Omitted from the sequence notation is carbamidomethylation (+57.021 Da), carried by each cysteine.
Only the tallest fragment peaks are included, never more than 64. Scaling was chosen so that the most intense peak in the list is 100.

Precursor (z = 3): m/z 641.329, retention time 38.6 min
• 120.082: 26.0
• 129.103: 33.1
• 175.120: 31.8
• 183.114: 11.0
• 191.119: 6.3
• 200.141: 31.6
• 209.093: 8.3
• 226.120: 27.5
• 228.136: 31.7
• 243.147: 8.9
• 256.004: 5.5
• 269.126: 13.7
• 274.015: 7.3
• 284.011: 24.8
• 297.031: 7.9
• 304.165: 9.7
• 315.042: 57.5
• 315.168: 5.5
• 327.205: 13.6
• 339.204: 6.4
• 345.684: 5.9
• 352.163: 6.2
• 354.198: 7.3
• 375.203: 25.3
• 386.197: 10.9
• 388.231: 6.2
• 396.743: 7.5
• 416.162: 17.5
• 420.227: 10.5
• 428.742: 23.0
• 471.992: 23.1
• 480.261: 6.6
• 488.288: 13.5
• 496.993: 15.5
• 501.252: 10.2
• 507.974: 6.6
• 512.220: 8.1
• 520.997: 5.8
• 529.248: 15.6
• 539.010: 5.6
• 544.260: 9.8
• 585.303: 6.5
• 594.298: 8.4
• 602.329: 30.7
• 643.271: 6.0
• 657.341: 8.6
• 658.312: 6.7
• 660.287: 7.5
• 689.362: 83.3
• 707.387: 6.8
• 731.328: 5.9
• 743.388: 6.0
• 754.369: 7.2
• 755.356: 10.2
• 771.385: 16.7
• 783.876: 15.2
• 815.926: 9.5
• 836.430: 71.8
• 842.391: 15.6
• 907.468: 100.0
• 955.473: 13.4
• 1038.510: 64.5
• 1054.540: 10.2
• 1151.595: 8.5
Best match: INKPGNM[Oxidation]IMAFSNLAER (0.99)
Modifications: oxidation on M7
Molecular formula: C82H136N24O25S2
Monoisotopic mass: 1920.9550 Da
Backbone bonds with an ion: 12 of 16
Source protein: Ubiquitin conjugation factor E4 A (UBE4A, Q14139)
Location: 954-970
Order not fixed by the main ion series: I1-N2, P4-M7
Fragment ions: imm(F) at 120.082 | y1 at 175.120 | a2 at 200.141 | b2 at 228.136 | internal-NK at 243.147 | internal-PGN at 269.126 | y2 at 304.165 | internal-SNL at 315.168 | b3-NH3 at 339.204 | y3 at 375.203 | b7²⁺ at 386.197 | internal-PGNM[Oxidation] at 416.162 | y4 at 488.288 | internal-PGNM[Oxidation]I at 529.248 | y5-NH3 at 585.303 | y5 at 602.329 | internal-PGNM[Oxidation]IM at 660.287 | y6 at 689.362 | b7-CH4SO at 707.387 | a7 at 743.388 | b7 at 771.385 | y14²⁺ at 783.876 | y7 at 836.430 | y8 at 907.468 | y9 at 1038.510 | y10 at 1151.595

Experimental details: The sample was sourced from Homo sapiens. The sample was digested using trypsin. Fragmentation type: HCD.